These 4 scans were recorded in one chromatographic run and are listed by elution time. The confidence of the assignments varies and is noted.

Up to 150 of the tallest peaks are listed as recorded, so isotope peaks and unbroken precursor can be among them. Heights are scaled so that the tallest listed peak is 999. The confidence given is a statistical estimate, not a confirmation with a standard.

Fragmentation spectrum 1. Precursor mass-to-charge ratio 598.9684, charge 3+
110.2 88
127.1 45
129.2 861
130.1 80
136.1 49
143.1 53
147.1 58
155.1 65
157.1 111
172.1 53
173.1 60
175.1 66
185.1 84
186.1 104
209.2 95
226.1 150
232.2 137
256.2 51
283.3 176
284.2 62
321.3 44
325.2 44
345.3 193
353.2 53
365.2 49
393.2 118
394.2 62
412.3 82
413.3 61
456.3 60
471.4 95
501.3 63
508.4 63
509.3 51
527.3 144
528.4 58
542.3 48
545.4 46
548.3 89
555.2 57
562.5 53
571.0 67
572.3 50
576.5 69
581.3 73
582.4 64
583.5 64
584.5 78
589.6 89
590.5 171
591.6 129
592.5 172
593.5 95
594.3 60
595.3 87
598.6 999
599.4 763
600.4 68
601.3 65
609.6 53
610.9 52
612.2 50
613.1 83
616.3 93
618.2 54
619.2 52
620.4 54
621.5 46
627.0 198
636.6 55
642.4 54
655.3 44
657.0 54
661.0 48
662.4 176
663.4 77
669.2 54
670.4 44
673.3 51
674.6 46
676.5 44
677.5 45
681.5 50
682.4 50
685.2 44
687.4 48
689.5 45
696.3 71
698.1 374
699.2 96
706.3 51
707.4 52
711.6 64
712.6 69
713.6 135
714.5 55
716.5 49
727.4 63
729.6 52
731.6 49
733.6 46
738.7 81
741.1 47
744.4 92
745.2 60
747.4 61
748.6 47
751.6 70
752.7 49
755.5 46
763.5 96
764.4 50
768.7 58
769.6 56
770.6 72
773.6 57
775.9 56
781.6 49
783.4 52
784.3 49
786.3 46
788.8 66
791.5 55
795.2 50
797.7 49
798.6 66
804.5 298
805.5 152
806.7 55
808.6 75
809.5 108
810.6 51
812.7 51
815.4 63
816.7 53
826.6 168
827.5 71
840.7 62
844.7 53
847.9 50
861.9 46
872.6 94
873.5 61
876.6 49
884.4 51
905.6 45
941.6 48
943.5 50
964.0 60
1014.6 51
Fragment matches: 147.1 = y1+ +K; 584.5 = y5+; 687.4 = y6+ +C; 744.4 = y7+ +G; 815.4 = y8+ +A; 872.6 = y9+ +G; 943.5 = y10+ +A; 1014.6 = y11+ +A; 713.6 = y16++; 613.1 = b7+; 698.1 = b17++; 226.1 = y2-H2O+; 595.3 = b7-H2O+; 129.2 = y1-H2O+ or b3++; 873.5 = y9+ iso1
ID: QAGIGGEPAAAGAGCSPRPK
Posterior probability: 90%
Protein's organism: Homo sapiens

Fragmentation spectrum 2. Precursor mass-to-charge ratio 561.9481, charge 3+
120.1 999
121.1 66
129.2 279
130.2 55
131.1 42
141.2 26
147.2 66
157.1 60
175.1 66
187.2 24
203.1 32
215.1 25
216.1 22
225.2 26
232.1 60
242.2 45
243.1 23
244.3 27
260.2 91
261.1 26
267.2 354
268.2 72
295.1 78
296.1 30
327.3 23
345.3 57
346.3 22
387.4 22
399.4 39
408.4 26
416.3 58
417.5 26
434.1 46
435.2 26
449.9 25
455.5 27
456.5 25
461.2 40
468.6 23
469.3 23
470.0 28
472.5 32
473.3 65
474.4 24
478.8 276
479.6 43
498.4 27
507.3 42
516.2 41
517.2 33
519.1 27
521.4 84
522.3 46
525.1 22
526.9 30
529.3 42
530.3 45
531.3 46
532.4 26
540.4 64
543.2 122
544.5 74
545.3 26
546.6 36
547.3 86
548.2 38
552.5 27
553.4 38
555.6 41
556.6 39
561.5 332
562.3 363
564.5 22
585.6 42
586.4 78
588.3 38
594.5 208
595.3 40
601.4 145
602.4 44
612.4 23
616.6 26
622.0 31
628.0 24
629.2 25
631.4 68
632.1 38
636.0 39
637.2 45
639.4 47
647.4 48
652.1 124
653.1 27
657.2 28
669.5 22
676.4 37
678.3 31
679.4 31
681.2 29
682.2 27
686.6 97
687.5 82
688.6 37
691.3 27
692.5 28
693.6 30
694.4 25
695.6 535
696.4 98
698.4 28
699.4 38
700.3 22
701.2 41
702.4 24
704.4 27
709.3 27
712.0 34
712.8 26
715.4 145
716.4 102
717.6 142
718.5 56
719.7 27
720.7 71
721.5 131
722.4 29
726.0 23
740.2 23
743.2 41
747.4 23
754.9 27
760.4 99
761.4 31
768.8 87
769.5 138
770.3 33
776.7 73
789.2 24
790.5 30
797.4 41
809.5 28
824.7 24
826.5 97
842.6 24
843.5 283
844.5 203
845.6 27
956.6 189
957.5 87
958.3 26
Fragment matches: 175.1 = y1+ +R; 345.3 = y3+ +GI; 473.3 = y4+ +Q; 601.4 = y6+ +GA; 715.4 = y7+ +N; 843.5 = y8+ +Q; 956.6 = y9+ +I; 478.8 = y9++; 543.2 = y10++ +K; 594.5 = y11++ +C; 652.1 = y12++ +D; 695.6 = y13++ +S; 768.8 = y14++ +F; 295.1 = b2+ +FF; 826.5 = y8-NH3+; 686.6 = y13-H2O++; 267.2 = a2+; 120.1 = F immonium; 474.4 = y4+ iso1; 602.4 = y6+ iso1; 957.5 = y9+ iso1
ID: FFSDCKIQNGAQGIR
Posterior probability: 90%
Protein's organism: Homo sapiens

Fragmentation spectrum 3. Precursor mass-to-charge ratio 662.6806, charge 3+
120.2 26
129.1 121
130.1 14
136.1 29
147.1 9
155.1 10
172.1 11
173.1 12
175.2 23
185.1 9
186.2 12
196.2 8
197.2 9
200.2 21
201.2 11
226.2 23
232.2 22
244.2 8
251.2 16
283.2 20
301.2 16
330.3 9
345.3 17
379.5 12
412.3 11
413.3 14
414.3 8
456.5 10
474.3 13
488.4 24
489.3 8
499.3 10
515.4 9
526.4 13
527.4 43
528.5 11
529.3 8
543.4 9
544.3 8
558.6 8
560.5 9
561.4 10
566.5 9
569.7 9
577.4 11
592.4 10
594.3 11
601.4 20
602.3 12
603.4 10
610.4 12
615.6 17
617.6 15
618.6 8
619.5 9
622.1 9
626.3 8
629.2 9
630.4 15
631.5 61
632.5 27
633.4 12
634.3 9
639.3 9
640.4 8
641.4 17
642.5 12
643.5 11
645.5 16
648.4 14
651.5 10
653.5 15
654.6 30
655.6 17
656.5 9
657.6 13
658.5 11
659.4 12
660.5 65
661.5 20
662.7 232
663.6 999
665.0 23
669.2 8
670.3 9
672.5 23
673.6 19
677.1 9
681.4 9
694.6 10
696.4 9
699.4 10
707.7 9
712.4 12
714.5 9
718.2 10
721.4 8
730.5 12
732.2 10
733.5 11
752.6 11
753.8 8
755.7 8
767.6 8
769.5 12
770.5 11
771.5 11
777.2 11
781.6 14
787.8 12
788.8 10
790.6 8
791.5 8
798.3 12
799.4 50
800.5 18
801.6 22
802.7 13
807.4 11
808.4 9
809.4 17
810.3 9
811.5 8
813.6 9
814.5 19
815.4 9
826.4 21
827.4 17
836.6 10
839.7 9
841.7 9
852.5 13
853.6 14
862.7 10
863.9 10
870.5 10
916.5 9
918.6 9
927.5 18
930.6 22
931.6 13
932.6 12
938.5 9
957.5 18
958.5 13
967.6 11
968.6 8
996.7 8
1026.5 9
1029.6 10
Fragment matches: 175.2 = y1+ +R; 488.4 = y4+ +GQK; 601.4 = y5+ +L; 672.5 = y6+ +A; 801.6 = y7+ +E; 930.6 = y8+ +E; 1029.6 = y9+ +V; 515.4 = y9++; 615.6 = y11++ +PC; 474.3 = b4+; 561.4 = b5+ +S; 660.5 = b6+ +V; 957.5 = b9+ +PPC; 413.3 = y3-H2O+; 196.2 = b2-H2O+; 197.2 = b2-NH3+; 186.2 = a2+; 283.2 = a3+; 136.1 = Y immonium; 489.3 = y4+ iso1; 661.5 = b6+ iso1; 802.7 = y7+ iso1; 931.6 = y8+ iso1; 958.5 = b9+ iso1
ID: GRPYSVPPCVEEALGQKR
Posterior probability: 90%
Protein's organism: Homo sapiens

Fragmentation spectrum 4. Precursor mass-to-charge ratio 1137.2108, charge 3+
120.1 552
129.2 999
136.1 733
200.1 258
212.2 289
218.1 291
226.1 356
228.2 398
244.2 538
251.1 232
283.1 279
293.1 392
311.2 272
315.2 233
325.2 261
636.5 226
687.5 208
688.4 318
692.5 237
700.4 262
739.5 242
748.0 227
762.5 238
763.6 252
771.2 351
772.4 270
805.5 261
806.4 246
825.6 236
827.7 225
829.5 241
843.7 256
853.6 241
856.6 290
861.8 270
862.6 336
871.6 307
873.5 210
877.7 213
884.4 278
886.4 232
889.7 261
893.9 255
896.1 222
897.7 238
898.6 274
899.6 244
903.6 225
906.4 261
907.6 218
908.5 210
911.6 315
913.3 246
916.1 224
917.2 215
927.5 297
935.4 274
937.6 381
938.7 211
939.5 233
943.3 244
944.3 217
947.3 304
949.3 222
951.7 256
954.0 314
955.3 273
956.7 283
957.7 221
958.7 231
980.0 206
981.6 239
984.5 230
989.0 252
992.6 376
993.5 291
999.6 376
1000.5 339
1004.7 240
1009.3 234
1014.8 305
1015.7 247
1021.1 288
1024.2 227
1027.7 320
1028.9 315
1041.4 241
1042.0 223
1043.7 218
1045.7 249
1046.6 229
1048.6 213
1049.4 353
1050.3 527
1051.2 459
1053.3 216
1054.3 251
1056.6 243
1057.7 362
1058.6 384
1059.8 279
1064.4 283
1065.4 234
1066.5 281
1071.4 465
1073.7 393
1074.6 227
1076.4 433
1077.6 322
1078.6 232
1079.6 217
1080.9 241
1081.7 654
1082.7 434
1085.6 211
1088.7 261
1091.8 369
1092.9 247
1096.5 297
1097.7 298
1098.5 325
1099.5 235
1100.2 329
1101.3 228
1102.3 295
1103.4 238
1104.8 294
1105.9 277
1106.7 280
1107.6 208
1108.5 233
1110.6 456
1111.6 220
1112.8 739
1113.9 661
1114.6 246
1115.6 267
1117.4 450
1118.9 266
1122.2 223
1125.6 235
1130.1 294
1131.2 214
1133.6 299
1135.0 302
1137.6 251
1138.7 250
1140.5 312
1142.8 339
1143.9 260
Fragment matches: no ion series assigned
ID: unassigned

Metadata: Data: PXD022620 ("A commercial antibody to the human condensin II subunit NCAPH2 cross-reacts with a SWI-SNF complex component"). Taxonomy: Homo sapiens. The study tests whether a commercial polyclonal anti-NCAPH2 antibody (B276) used to probe the condensin II interactome also pulls down SWI/SNF chromatin remodelling complex components. Immunoprecipitations from human HEK-293T nuclear lysates (crosslinked or not) with B276 were analysed by LC-MS/MS and scored against controls for enrichment. Sample conditions: extract: on-bead tryptic digest of immunoprecipitate; method: Orbitrap Fusion. Proteins were proteolysed with trypsin. Fragmentation type: HCD. Fragment tolerance: 0.5 m/z.